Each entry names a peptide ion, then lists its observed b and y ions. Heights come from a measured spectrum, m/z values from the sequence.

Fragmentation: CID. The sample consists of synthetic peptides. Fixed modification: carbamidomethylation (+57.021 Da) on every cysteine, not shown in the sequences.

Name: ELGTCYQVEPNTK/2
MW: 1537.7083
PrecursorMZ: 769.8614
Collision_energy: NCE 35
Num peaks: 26
243.1339 8 b_2
248.1605 17 y_2
300.1554 5 b_3
344.1872 7 y_6^2
362.2034 21 y_3
401.2031 9 b_4
459.2562 999 y_4
489.7482 1 y_8^2
561.2337 30 b_5
588.2988 540 y_5
620.2874 21 y_10^2
648.7981 97 y_11^2
687.3672 240 y_6
705.3401 28 y_12^2
724.2971 39 b_6
815.4258 220 y_7
852.3557 35 b_7
951.4241 172 b_8
978.4891 264 y_8
1080.4667 386 b_9
1138.5198 126 y_9
1177.5194 8 b_10
1239.5674 37 y_10
1291.5624 8 b_11
1296.5889 93 y_11
1392.6100 24 b_12

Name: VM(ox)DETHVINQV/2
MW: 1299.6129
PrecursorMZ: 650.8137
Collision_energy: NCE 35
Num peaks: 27
246.1448 45 y_2
247.1111 40 b_2
355.2032 1 y_6^2
360.1878 176 y_3
362.1380 21 b_3
365.1472 3 b_6^2
405.7271 1 y_7^2
414.6815 7 b_7^2
470.2484 2 y_8^2
471.2235 21 b_8^2
473.2718 36 y_4
491.1806 23 b_4
528.2449 104 b_9^2
572.3402 23 y_5
592.2283 999 b_5
592.2742 999 b_10^2
601.2795 60 y_10^2
709.3992 22 y_6
729.2872 44 b_6
810.4468 35 y_7
828.3557 134 b_7
939.4894 20 y_8
941.4397 570 b_8
1054.5164 87 y_9
1055.4827 220 b_9
1183.5413 8 b_10
1201.5518 4 y_10

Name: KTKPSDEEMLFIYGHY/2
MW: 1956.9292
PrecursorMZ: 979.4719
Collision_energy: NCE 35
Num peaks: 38
319.1401 98 y_2
358.2449 22 b_3
376.1616 14 y_3
455.2976 13 b_4
458.2245 17 b_8^2
522.2546 52 y_8^2
539.2249 73 y_4
542.3297 16 b_5
580.2868 27 b_10^2
651.2972 42 y_10^2
652.3090 42 y_5
653.8210 44 b_11^2
657.3566 56 b_6
710.3630 12 b_12^2
752.3267 67 y_12^2
786.3992 36 b_7
799.3774 109 y_6
800.8530 86 y_13^2
820.4055 11 b_14^2
864.9005 102 y_14^2
888.9349 999 b_15^2
912.4614 41 y_7
915.4244 497 y_15^2
915.4418 497 b_8
1043.5020 18 y_8
1046.4823 14 b_9
1159.5664 43 b_10
1172.5444 29 y_9
1301.5870 55 y_10
1306.6348 42 b_11
1416.6140 16 y_11
1419.7189 79 b_12
1503.6461 9 y_12
1582.7821 49 b_13
1600.6989 95 y_13
1639.8036 56 b_14
1728.7938 3 y_14
1829.8414 5 y_15

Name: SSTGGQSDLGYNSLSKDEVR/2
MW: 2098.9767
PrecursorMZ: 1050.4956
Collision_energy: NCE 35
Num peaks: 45
333.1405 3 b_4
390.1619 6 b_5
403.2299 201 y_3
518.2205 207 b_6
518.2569 207 y_4
605.2526 25 b_7
634.3175 15 y_11^2
646.3519 133 y_5
690.8595 91 y_12^2
720.2795 144 b_8
733.3839 513 y_6
748.3730 30 y_13^2
791.8708 70 b_16^2
791.8890 70 y_14^2
833.3635 51 b_9
846.4680 180 y_7
849.3843 4 b_17^2
855.9183 48 y_15^2
884.4290 122 y_16^2
890.3850 24 b_10
912.9398 268 y_17^2
913.9056 25 b_18^2
933.5000 331 y_8
963.4398 229 b_19^2
963.4636 229 y_18^2
1006.9796 46 y_19^2
1047.5430 1 y_9
1053.4484 7 b_11
1167.4912 42 b_12
1210.6062 250 y_10
1254.5233 21 b_13
1267.6277 932 y_11
1367.6074 42 b_14
1380.7118 999 y_12
1454.6394 13 b_15
1495.7388 182 y_13
1582.7344 247 b_16
1582.7708 247 y_14
1697.7614 173 b_17
1710.8293 10 y_15
1767.8508 17 y_16
1824.8722 9 y_17
1826.8038 124 b_18
1925.8723 71 b_19
1925.9199 71 y_18

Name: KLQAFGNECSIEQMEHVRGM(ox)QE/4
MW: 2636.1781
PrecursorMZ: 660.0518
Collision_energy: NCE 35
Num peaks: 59
221.1446 2 b_4^2
242.1863 30 b_2
276.1190 44 y_2
291.4730 4 y_7^3
294.6788 14 b_5^2
323.1896 4 b_6^2
370.2449 64 b_3
378.1673 12 y_9^3
380.2110 15 b_7^2
420.8535 15 y_10^3
423.1544 15 y_3
436.7058 32 y_7^2
441.2820 283 b_4
444.7323 195 b_8^2
501.5624 131 y_12^3
524.7477 274 b_9^2
530.5731 42 y_13^3
566.7473 70 y_9^2
568.2637 140 b_10^2
588.3504 197 b_5
624.8057 175 b_11^2
630.7766 179 y_10^2
634.9540 93 b_16^3
636.2770 42 y_5
645.3719 117 b_6
664.9451 8 y_16^3
683.9523 113 y_17^3
689.3270 33 b_12^2
695.2979 621 y_11^2
720.0104 36 b_18^3
732.9751 90 y_18^3
735.3454 50 y_6
751.8400 422 y_12^2
753.3563 168 b_13^2
759.4148 146 b_7
795.3560 999 y_13^2
799.3403 44 y_20^3
830.7156 287 b_21^3
872.4043 76 y_7
875.3713 454 y_14^2
883.3978 19 b_15^2
888.4574 111 b_8
939.8926 46 y_15^2
996.9141 10 y_16^2
1001.4469 2 y_8
1001.4615 2 b_17^2
1025.4248 22 y_17^2
1048.4880 23 b_9
1079.5121 5 b_18^2
1098.9590 2 y_18^2
1132.4874 2 y_9
1134.4775 2 y_19^2
1135.5200 23 b_10
1181.5405 3 b_20^2
1198.5068 1 y_20^2
1245.5698 1 b_21^2
1248.6041 2 b_11
1377.6467 1 b_12
1502.6726 1 y_12

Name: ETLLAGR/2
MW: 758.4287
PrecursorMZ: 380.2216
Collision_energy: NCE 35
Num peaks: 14
175.1190 29 y_1
208.6344 4 y_4^2
231.0975 46 b_2
232.1404 893 y_2
265.1765 67 y_5^2
303.1775 999 y_3
315.7003 2 y_6^2
344.1816 31 b_3
416.2616 238 y_4
457.2657 20 b_4
528.3028 10 b_5
529.3456 94 y_5
585.3243 1 b_6
630.3933 1 y_6

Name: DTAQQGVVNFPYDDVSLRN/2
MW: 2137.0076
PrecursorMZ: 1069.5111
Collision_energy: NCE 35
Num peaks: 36
402.2459 28 y_3
416.1776 29 b_4
489.2780 181 y_4
544.2361 54 b_5
588.3464 94 y_5
601.2576 20 b_6
613.2960 16 y_10^2
670.3175 11 y_11^2
700.3260 188 b_7
703.3734 135 y_6
719.8517 8 y_12^2
769.3859 7 y_13^2
799.3945 235 b_8
818.4003 98 y_7
861.9259 75 y_15^2
913.4374 181 b_9
925.9552 141 y_16^2
961.4738 134 y_17^2
981.4636 58 y_8
1011.9976 27 y_18^2
1060.5059 327 b_10
1078.5164 999 y_9
1157.5586 9 b_11
1225.5848 510 y_10
1320.6219 49 b_12
1339.6277 675 y_11
1435.6488 32 b_13
1438.6962 575 y_12
1537.7645 46 y_13
1550.6758 20 b_14
1594.7860 201 y_14
1649.7441 116 b_15
1722.8446 33 y_15
1736.7762 20 b_16
1849.8602 65 b_17
1850.9032 52 y_16